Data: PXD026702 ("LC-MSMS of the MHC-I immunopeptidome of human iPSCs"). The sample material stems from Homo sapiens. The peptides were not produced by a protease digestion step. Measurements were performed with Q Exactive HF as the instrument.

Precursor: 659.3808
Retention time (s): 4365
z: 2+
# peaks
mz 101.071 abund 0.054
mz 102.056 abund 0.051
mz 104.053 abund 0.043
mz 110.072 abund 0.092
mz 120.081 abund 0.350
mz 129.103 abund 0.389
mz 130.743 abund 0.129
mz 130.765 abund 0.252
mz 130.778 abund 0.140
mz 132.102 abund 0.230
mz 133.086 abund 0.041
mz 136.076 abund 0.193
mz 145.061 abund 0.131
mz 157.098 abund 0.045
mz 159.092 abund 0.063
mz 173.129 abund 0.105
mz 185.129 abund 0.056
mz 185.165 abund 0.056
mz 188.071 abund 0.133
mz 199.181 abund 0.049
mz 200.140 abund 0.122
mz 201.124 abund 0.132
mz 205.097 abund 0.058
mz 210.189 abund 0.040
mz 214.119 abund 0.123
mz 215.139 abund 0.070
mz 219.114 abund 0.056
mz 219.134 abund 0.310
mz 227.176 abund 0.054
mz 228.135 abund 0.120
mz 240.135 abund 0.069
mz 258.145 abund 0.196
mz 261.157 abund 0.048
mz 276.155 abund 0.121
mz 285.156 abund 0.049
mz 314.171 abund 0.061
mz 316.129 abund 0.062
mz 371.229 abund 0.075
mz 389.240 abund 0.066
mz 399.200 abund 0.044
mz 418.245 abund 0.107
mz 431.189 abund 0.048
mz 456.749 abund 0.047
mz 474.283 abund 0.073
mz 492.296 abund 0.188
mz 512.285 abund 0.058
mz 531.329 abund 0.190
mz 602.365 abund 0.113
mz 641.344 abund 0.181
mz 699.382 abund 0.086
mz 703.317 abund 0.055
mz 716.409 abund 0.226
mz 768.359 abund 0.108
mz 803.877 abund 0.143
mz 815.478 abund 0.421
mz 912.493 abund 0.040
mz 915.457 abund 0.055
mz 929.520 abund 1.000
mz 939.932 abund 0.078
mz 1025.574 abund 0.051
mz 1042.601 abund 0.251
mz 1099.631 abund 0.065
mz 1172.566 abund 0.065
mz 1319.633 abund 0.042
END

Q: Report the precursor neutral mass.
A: By the relation M = (m/z − 1.00728) × 2, M is 1316.747 Da.

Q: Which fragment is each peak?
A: 120.081 -> imm F | 132.102 -> y(1) | 145.061 -> internal GS | 185.129 -> internal AL | 200.140 -> internal AK | 201.124 -> y(2)-H2O | 214.119 -> internal NV | 219.114 -> b(2) | 219.134 -> y(2) | 228.135 -> internal NI | 258.145 -> y(3)-H2O | 276.155 -> y(3) | 285.156 -> internal ANV | 371.229 -> y(4)-H2O | 389.240 -> y(4) | 399.200 -> internal ANVN | 418.245 -> b(4) | 456.749 -> b(9)-NH3^2+ | 531.329 -> b(5) | 602.365 -> b(6) | 699.382 -> b(7)-NH3 | 716.409 -> b(7) | 815.478 -> b(8) | 912.493 -> b(9)-NH3 | 929.520 -> b(9) | 1025.574 -> b(10)-NH3 | 1042.601 -> b(10) | 1099.631 -> b(11)

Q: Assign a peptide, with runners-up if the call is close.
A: FAKALANVNIGSL
Assignment confidence: 99%

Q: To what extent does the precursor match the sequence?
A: Calc. m/z 659.3799, error +1.4 ppm.

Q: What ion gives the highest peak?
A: That's b(9) at m/z 929.520, in other words the first 9 residues (FAKALANVN), charge 1+.